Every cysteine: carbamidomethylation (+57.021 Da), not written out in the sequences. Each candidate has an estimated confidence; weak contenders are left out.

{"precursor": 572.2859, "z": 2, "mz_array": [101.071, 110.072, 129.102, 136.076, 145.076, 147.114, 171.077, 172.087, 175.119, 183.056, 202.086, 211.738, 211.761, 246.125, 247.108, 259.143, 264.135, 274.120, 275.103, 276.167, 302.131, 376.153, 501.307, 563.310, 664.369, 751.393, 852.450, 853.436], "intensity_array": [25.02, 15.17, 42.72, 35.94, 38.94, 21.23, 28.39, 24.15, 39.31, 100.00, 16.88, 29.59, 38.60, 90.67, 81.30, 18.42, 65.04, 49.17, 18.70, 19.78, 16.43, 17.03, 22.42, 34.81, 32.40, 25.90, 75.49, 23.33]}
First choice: QYTSTTSVTR 99%
Calculated mass: 1142.5568 Da | Mass error: +0.4 ppm | Bonds covered: 6 of 9 | From protein: Outer membrane receptor, TonB dependent (fhuE, Q0K0L0) | Location: 494-503 | Taxon: Cupriavidus necator | Measured neutral mass: 1142.557 Da
Identified fragments: y1 = 175.119 | y2 = 276.167 | y5 = 563.310 | y6 = 664.369 | y7 = 751.393 | y8 = 852.450 | y2-NH3 = 259.143 | b2-H2O = 274.120 | b2-NH3 = 275.103 | b3-NH3 = 376.153 | a1 = 101.071 | a2 = 264.135 | imm. Y = 136.076

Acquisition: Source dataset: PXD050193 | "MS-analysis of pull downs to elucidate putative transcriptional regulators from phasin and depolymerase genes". In terms of species, the sample is from Cupriavidus necator H16. Sample conditions: strain: Re2058/pCB113 (derived from H16); material: promoter pull-down eluate from crude protein extract; medium: mineral salts medium with canola oil and urea; treatment: promoter DNA pull-down. The peptides come from proteins digested with trypsin. MS instrument: Q Exactive HF. Fragments with a clear isotope pattern were recalculated as singly charged ions.